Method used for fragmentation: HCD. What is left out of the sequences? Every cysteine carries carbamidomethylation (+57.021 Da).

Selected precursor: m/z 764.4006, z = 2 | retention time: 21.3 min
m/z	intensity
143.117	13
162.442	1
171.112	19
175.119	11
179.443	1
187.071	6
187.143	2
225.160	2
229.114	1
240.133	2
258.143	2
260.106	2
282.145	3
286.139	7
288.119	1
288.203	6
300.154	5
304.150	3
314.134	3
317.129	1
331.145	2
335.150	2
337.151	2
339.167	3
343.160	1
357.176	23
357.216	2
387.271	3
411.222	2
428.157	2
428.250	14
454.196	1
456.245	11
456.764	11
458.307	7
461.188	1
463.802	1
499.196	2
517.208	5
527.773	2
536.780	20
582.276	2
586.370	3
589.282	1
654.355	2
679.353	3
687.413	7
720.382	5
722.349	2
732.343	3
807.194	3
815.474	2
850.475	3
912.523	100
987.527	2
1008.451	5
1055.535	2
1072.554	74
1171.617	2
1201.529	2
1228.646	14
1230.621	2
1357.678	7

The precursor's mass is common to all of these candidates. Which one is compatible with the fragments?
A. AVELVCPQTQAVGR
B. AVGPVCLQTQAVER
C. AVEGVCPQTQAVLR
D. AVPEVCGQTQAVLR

(C)
Matched b and y ions stand at 6 for A, 4 for B, 19 for C and 10 for D.

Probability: 0.99
Peak labels: [(143.117, "a2"), (171.112, "b2"), (175.119, "y1"), (187.071, "internal EG"), (260.106, "internal VC"), (282.145, "b3-H2O"), (286.139, "internal VEG"), (288.203, "y2"), (300.154, "b3"), (317.129, "internal GVC"), (339.167, "b4-H2O"), (357.176, "b4"), (387.271, "y3"), (428.250, "a5"), (456.245, "b5"), (456.764, "y8++"), (458.307, "y4"), (527.773, "y9-H2O++"), (536.780, "y9++"), (586.370, "y5"), (679.353, "y12++"), (687.413, "y6"), (815.474, "y7"), (912.523, "y8"), (1055.535, "y9-NH3"), (1072.554, "y9"), (1171.617, "y10"), (1228.646, "y11"), (1357.678, "y12")]